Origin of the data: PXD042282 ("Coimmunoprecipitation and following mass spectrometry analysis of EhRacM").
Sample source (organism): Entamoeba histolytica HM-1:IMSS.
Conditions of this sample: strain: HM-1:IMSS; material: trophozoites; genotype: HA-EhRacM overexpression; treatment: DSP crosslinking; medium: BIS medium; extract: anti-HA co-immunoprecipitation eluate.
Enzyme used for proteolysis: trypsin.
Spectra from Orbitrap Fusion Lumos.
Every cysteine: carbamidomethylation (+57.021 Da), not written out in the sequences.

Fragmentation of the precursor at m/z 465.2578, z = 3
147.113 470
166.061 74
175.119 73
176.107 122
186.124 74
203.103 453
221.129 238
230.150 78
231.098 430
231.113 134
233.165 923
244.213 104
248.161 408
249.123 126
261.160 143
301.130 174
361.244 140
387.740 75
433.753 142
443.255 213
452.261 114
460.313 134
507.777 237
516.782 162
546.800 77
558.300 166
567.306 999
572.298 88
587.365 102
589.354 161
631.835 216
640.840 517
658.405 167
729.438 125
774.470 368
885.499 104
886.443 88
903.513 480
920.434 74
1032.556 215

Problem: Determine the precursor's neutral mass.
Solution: The m/z less the proton mass (1.00728), all multiplied by 3, is 1392.752 Da.

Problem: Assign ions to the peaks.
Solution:
147.113 → y1
248.161 → y2
361.244 → y3
460.313 → y4
589.354 → y5
774.470 → y7
387.740 → y7^2
903.513 → y8
452.261 → y8^2
1032.556 → y9
516.782 → y9^2
567.306 → y10^2
640.840 → y11^2
261.160 → b2
230.150 → y2-H2O
885.499 → y8-H2O
443.255 → y8-H2O^2
507.777 → y9-H2O^2
558.300 → y10-H2O^2
631.835 → y11-H2O^2
233.165 → a2
186.124 → internal GK
203.103 → internal TE-CO
221.129 → internal FT-CO
231.098 → internal TE
231.113 → internal FT-H2O
249.123 → internal FT

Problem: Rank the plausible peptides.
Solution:
- LFTEEGKEVLTK | 99%

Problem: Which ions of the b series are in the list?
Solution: b2.

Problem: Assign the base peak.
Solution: The peak at m/z 567.306 is assigned to y10^2, which represents the last 10 residues (TEEGKEVLTK), charge 2+.

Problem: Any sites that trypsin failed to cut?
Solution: n = 1; after K7.

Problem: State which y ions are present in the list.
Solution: y1, y2, y3, y4, y5, y7, y8, y9, y10 and y11.